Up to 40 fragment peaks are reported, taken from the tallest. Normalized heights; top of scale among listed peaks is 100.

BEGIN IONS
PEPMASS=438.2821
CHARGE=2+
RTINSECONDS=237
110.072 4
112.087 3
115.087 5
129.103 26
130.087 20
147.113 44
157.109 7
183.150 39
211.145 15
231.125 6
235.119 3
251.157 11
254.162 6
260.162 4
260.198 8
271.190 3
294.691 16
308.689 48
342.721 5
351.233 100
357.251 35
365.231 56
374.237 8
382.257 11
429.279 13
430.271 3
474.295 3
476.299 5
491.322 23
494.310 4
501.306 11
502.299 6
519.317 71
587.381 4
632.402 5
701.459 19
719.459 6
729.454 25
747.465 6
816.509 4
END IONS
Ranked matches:
  RPKHPIK - 0.99
Monoisotopic mass: 874.5501 Da | Share of listed intensity explained: 74% | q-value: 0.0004 | Protein match: Alpha-S1-casein (CSN1S1, P02662) | Position in protein: 16-22 | Precursor neutral mass: 874.550 Da | Peptide ends: one end was not made by the enzyme | Order not fixed by the main ion series: none
Labelled peaks: imm(H) (110.072); imm(R-NH3) (112.087); y1-H2O (129.103); y1-NH3 (130.087); y1 (147.113); int PI-CO (183.150); int PI (211.145); int HP (235.119); b4-H2O^2 (251.157); b2 (254.162); b4^2 (260.162); y2 (260.198); b5^2 (308.689); y3 (357.251); b6^2 (365.231); b3 (382.257); prec-H2O^2 (429.279); y4-H2O (476.299); a4 (491.322); y4 (494.310); b4-H2O (501.306); b4 (519.317); a6 (701.459); y6 (719.459); b6 (729.454)

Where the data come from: Source organism: Homo sapiens. Sample details: material: ancient tooth. Proteins were cut into peptides with trypsin. Instrument | Orbitrap Exploris 480.